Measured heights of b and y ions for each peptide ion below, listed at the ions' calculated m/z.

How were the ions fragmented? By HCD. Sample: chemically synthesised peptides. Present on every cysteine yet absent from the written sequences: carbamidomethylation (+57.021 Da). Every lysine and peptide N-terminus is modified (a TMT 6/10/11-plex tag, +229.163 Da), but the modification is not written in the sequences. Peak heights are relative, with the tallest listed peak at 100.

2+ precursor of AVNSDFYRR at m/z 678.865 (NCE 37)
175.12 100 y1
301.21 23 b1
400.28 13 b2
514.32 14 b3
591.81 16 b8++
641.35 18 y4
716.38 76 b5
863.45 27 b6
957.45 4 y7
1026.51 19 b7
1182.61 39 b8

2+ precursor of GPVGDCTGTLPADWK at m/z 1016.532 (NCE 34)
287.19 18 b1
376.28 30 y1
384.24 3 b2
483.31 16 b3
540.33 5 b4
562.36 100 y2
655.36 38 b5
677.38 9 y3
748.42 3 y4
815.39 4 b6
845.47 44 y5
873.44 3 y14++
916.44 5 b7
958.56 6 y6
1059.60 3 y7
1074.51 10 b9
1116.63 5 y8
1187.59 14 b10
1217.67 1 y9
1355.68 1 b12
1377.70 4 y10
1470.71 9 b13
1549.75 1 y12

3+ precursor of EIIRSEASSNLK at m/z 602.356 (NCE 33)
359.21 27 b1
371.24 40 b4++
376.28 100 y1
414.76 11 b5++
472.30 25 b2
479.28 76 b6++
489.36 43 y2
514.80 15 b7++
558.32 20 b8++
585.38 31 b3
610.84 18 y9++
658.85 39 b10++
667.39 13 y10++
690.43 35 y4
715.40 17 b11++
723.93 39 y11++
777.47 33 y5
848.50 32 y6
977.55 9 y7
1064.58 13 y8

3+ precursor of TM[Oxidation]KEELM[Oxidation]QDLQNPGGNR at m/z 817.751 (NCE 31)
175.12 25 y1
500.26 50 y5
547.30 25 b5++
603.84 25 b6++
614.30 25 y6
677.36 25 b7++
742.36 25 y7
798.90 38 b9++
855.44 100 y8
919.48 25 b11++
970.47 25 y9
976.50 38 b12++
1098.53 25 y10

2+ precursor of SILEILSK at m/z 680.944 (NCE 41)
317.20 67 b1
376.28 48 y1
430.29 48 b2
463.31 45 y2
543.37 47 b3
576.39 40 y3
672.41 100 b4
689.48 23 y4
785.50 39 b5
818.52 19 y5
898.58 29 b6
931.60 25 y6
985.61 6 b7
1044.69 9 y7

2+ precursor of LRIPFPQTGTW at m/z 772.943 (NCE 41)
205.10 92 y1
306.14 47 y2
343.25 26 b1
363.17 2 y3
428.78 55 b5++
464.21 4 y4
477.31 75 b6++
499.36 100 b2
541.34 92 b7++
591.86 26 b8++
592.27 2 y5
612.44 21 b3
620.37 42 b9++
670.90 8 b10++
689.33 28 y6
709.49 11 b4
836.39 2 y7
856.56 72 b5
933.45 4 y8
953.61 8 b6
1081.67 21 b7
1182.72 4 b8
1239.74 4 b9

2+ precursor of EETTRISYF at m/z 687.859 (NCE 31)
166.09 16 y1
329.15 34 y2
359.21 35 b1
416.18 5 y3
423.73 89 b5++
480.27 13 b6++
488.26 47 b2
523.79 48 b7++
589.30 38 b3
605.32 100 b8++
685.37 12 y5
690.35 31 b4
786.41 22 y6
846.45 8 b5
887.46 62 y7
1016.50 66 y8
1046.57 8 b7
1209.63 4 b8

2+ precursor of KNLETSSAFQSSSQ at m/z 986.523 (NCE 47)
147.08 100 y1
234.11 49 y2
408.17 1 y4
587.43 61 b1
609.86 61 b7++
645.38 13 b8++
701.47 63 b2
814.56 19 b3
943.60 37 b4
1044.65 11 b5
1131.68 11 b6
1218.71 10 b7
1289.75 4 b8

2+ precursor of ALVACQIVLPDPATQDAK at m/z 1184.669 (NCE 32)
301.21 11 b1
376.28 15 y1
414.29 23 b2
447.31 41 y2
513.36 38 b3
562.34 7 y3
584.40 28 b4
586.31 3 y9++
690.40 5 y4
744.43 18 b5
791.45 9 y5
872.49 37 b6
959.54 100 y7
985.57 44 b7
1074.56 4 y8
1084.64 58 b8
1171.62 69 y9
1197.72 50 b9
1284.70 22 y10
1383.77 14 y11
1409.80 12 b11
1496.85 4 y12

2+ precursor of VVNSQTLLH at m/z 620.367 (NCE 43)
156.08 100 y1
269.16 7 y2
329.24 26 b1
428.31 22 b2
542.35 30 b3
629.38 17 b4
757.44 28 b5
858.49 18 b6
971.57 2 b7

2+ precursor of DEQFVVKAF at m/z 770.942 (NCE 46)
345.20 50 b1
474.24 55 b2
594.38 17 y3
602.30 100 b3
652.88 2 b7++
693.45 11 y4
749.37 78 b4
792.52 4 y5
848.44 36 b5
939.59 2 y6
947.50 12 b6

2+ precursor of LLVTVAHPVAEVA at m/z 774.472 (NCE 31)
189.12 2 y2
343.25 5 b1
397.21 21 y8++
456.34 5 b2
482.31 41 b7++
497.27 2 y10++
530.84 13 b8++
555.41 6 b3
580.37 43 b9++
585.32 19 y6
615.89 40 b10++
656.45 6 b4
680.41 100 b11++
722.38 3 y7
729.95 45 b12++
755.52 10 b5
793.42 1 y8
826.56 42 b6
963.62 20 b7

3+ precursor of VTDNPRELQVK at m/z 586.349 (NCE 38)
329.24 18 b1
376.28 40 y1
430.29 6 b2
456.76 10 b6++
475.34 27 y2
521.28 6 b7++
545.31 80 b3
549.85 20 y7++
577.82 2 b8++
603.40 21 y3
606.87 100 y8++
641.85 8 b9++
659.36 39 b4
664.38 6 y9++
691.39 3 b10++
714.90 20 y10++
716.49 15 y4
756.41 2 b5
845.53 12 y5